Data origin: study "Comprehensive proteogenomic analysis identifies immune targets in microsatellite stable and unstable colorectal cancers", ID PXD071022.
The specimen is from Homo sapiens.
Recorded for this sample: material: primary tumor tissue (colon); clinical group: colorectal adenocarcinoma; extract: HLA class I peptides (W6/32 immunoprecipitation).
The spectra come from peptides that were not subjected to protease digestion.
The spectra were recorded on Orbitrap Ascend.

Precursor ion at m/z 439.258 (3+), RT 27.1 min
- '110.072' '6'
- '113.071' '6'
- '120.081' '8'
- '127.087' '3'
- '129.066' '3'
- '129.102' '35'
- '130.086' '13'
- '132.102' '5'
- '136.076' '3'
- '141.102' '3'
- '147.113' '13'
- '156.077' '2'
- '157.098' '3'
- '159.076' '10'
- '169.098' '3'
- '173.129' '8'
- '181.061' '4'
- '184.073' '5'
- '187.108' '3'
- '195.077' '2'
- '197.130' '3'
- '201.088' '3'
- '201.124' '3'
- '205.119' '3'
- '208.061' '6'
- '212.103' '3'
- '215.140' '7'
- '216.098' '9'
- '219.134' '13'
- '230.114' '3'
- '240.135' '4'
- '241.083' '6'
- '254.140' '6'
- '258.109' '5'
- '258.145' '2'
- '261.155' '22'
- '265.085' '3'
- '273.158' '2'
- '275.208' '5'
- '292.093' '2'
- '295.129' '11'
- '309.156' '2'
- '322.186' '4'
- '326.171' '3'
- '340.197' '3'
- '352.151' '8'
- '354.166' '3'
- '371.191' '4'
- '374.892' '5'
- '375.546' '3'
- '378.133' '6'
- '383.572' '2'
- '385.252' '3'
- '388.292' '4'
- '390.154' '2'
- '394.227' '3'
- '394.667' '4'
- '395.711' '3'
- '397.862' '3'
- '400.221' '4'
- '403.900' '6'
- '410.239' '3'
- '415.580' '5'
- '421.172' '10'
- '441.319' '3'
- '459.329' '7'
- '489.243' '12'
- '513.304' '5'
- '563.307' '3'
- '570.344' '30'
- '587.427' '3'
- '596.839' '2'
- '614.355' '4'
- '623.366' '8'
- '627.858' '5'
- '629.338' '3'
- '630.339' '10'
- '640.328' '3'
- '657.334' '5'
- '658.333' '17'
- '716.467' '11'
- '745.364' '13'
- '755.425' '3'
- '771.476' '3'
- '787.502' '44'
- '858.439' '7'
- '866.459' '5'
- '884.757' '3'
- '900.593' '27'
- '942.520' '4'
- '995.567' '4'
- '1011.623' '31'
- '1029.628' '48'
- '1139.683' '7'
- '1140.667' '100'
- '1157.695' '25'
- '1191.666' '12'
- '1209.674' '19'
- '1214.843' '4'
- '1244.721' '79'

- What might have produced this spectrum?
  ASQEIAEKALKK, probability 0.99

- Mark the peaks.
  147.11	y1
275.21	y2
388.29	y3
459.33	y4
587.43	y5
716.47	y6
787.50	y7
900.59	y8
1029.63	y9
1157.70	y10
1244.72	y11
415.58	y11+++
159.08	b2
129.10	y1-H2O
130.09	y1-NH3
441.32	y4-H2O
385.25	y7-H2O++
1011.62	y9-H2O
1139.68	y10-H2O
1140.67	y10-NH3
570.34	y10-H2O++
614.36	y11-NH3++
201.09	internal AE
216.10	internal SQ
230.11	internal QE-CO
240.14	internal EK-H2O
258.11	internal QE
258.15	internal EK
371.19	internal QEI
400.22	internal AEKA